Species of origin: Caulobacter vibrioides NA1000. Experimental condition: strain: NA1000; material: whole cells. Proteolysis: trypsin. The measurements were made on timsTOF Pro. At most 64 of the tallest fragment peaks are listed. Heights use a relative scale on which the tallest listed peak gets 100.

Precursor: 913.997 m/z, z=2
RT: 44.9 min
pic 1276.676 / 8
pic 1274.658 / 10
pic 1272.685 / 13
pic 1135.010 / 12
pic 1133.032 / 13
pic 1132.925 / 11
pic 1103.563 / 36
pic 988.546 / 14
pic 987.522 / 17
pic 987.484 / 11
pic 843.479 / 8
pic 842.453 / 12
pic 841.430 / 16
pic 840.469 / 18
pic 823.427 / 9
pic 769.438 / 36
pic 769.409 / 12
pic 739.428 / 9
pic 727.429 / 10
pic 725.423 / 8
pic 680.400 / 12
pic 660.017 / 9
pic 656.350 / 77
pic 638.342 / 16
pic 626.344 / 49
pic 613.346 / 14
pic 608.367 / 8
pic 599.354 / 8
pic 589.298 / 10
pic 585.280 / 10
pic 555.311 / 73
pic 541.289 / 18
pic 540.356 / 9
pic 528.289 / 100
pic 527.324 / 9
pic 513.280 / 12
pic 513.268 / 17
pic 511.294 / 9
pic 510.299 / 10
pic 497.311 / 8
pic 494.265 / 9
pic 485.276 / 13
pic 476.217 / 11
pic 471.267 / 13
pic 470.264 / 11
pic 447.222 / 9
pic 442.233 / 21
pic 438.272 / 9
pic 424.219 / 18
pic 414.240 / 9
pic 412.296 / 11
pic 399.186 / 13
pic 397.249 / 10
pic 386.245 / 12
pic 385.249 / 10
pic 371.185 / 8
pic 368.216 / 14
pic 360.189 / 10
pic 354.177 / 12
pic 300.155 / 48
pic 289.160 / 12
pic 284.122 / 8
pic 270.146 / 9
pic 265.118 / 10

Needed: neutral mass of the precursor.
Neutral mass: 1825.979 Da; formula: (m/z − 1.00728) × 2.

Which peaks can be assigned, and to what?
289.160 is y2 +NR, 528.289 is y5 +PAA, 656.350 is y6 +Q, 769.438 is y7 +I, 840.469 is y8 +A, 494.265 is y9 2+ +F, 1272.685 is y12 +AVD, 442.233 is b5, 555.311 is b6 +L, 626.344 is b7 +A, 725.423 is b8 +V, 987.522 is b10 +DF, 823.427 is y8-NH3, 424.219 is b5-H2O, 527.324 is a6, 300.155 is internal LAD, 354.177 is internal PAAN, 447.222 is internal DFAI

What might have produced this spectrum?
AALADLAVDFAIQPAANR
Probability correct: 99%

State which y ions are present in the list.
y2, y5, y6, y7, y8, y9 and y12.